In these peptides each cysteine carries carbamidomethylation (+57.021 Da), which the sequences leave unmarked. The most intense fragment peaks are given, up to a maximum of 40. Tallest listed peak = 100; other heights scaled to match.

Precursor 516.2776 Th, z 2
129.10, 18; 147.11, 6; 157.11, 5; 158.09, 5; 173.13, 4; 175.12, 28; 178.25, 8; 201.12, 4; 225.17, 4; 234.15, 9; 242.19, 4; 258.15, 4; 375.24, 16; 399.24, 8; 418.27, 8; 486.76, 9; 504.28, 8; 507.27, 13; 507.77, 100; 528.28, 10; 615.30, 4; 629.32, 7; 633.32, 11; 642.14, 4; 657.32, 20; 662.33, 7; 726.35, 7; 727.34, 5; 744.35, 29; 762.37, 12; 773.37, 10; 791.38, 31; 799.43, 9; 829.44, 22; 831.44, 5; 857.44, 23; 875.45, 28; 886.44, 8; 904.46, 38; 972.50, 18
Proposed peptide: RLEEESLR - 0.99
Modifications: none
Molecular formula: C42H74N14O16
Theoretical neutral mass: 1030.5407 Da
Explained intensity: 63%
Bond coverage: 7 of 7
Protein: Transthyretin-like family protein (ttr-14, Q22192)
Position in protein: 252-259
Taxon: Caenorhabditis elegans
Stretches of unproven order: none
Peak annotations: 507.77 parent-NH3++; 744.35 b6; 875.45 y7; 175.12 y1; 857.44 b7; 829.44 a7; 657.32 b5; 375.24 y3; 507.27 parent-H2O++; 762.37 y6; 633.32 y5; 528.28 b4; 399.24 b3; 504.28 y4; 726.35 b6-H2O; 629.32 a5; 157.11 y1-H2O; 158.09 y1-NH3; 173.13 internal-SL-CO; 201.12 internal-SL

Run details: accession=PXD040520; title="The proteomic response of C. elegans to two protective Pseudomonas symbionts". The sample is from Caenorhabditis elegans. Conditions of this sample: material: whole body; genotype: wild type; treatment: Escherichia coli OP50 (control); time: 12 h post L4 (young adult); medium: peptone-free medium plates. Proteolysis was carried out with trypsin. Measured on Orbitrap Fusion Lumos (HCD).